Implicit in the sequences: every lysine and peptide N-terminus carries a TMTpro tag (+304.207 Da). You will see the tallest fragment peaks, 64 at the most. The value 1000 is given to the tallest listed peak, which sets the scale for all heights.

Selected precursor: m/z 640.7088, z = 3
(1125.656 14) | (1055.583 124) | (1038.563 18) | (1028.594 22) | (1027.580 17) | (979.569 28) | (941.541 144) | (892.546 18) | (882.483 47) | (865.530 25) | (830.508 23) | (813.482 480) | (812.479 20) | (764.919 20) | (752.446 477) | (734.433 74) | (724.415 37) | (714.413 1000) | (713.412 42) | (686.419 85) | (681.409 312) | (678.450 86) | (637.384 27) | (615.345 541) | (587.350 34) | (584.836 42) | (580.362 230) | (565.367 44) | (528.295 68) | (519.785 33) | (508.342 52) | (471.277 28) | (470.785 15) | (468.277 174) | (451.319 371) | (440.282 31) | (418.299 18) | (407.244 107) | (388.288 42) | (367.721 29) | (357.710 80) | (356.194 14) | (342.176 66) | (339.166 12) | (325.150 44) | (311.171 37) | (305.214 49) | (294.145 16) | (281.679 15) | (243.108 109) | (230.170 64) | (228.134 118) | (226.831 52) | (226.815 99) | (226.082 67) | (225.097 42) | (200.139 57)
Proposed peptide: YFVVQNIATEK
Confidence: 99%
Other contenders: n/a
PTMs: only the fixed ones; Formula: C77[13C]14H144N16[15N]4O24; Theoretical neutral mass: 1919.1013 Da; Precursor error: +1.7 ppm; Intensity explained: 78%; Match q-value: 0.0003; Protein match: SH3b domain-containing protein (Bd0886, Q6MPG8); Observed mass: 1919.105 Da
Assigned peaks:
| m/z | ion |
|---|---|
| 200.139 | internal VQ-CO |
| 228.134 | internal VQ |
| 243.108 | internal QN |
| 281.679 | y2-H2O^2 |
| 305.214 | intact tag |
| 342.176 | internal VQN |
| 356.194 | internal QNI |
| 367.721 | y4-H2O^2 |
| 440.282 | a1 |
| 451.319 | y1 |
| 468.277 | b1 |
| 580.362 | y2 |
| 587.350 | a2 |
| 615.345 | b2 |
| 681.409 | y3 |
| 686.419 | a3 |
| 714.413 | b3 |
| 734.433 | y4-H2O |
| 752.446 | y4 |
| 813.482 | b4 |
| 865.530 | y5 |
| 941.541 | b5 |
| 979.569 | y6 |
| 1038.563 | b6-NH3 |
| 1055.583 | b6 |
Probably mixed in: LFIVDSM(+15.99)ASEGK (3+), giving y2 508.342, b2 565.367, y3 637.384, b3 678.450, y4 724.415, b5 892.546

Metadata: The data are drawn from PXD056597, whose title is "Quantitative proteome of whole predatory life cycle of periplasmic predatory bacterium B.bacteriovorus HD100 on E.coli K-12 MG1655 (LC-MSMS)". In terms of species, the sample is from Bdellovibrio bacteriovorus HD100. Sample conditions: strain: HD100 and K-12 MG1655; material: cell pellet; genotype: wild type; medium: Ca/HEPES buffer. Proteins were subjected to digestion with trypsin. Tandem mass spectra were obtained on Orbitrap Fusion Lumos.